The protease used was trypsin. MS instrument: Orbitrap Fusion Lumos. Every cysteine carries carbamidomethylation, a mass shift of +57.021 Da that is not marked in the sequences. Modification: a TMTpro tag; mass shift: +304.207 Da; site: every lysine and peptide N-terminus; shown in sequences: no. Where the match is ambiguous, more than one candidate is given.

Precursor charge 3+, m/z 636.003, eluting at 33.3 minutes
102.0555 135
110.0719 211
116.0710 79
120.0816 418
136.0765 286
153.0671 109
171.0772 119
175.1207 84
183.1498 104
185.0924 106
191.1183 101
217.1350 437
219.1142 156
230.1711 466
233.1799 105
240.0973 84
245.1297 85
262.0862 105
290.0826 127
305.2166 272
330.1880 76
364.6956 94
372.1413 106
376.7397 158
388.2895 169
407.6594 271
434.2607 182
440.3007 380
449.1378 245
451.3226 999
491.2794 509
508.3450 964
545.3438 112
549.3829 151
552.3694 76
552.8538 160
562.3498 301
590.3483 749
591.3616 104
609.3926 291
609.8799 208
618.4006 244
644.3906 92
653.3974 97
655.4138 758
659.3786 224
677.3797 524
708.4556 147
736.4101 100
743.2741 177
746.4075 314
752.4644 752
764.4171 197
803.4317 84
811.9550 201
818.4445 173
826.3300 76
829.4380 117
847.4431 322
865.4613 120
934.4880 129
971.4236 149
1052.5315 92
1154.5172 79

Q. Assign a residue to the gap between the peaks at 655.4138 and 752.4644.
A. The step is 97.0506; proline (P) has residue mass 97.0528 and matches it.

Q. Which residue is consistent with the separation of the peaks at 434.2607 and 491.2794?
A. Gap 57.0187: glycine (G), residue mass 57.0215.

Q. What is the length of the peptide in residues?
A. Peptide length = 12 residues.

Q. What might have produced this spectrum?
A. EGVSSTCEPFGK
Est. probability: 0.99

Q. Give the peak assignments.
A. [(451.3226, "y1"), (508.3450, "y2"), (655.4138, "y3"), (752.4644, "y4"), (376.7397, "y4²⁺"), (434.2607, "b1"), (491.2794, "b2"), (590.3483, "b3"), (677.3797, "b4"), (764.4171, "b5"), (865.4613, "b6"), (659.3786, "b4-H2O"), (746.4075, "b5-H2O"), (847.4431, "b6-H2O"), (562.3498, "a3"), (217.1350, "int PF-CO"), (245.1297, "int PF"), (262.0862, "int TC"), (290.0826, "int CE"), (102.0555, "immonium E"), (120.0816, "immonium F"), (305.2166, "whole tag")]

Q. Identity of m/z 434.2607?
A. m/z 434.2607 is identified as b1, representing the first residue (E), charge 1+.

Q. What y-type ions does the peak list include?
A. y1, y2, y3 and y4.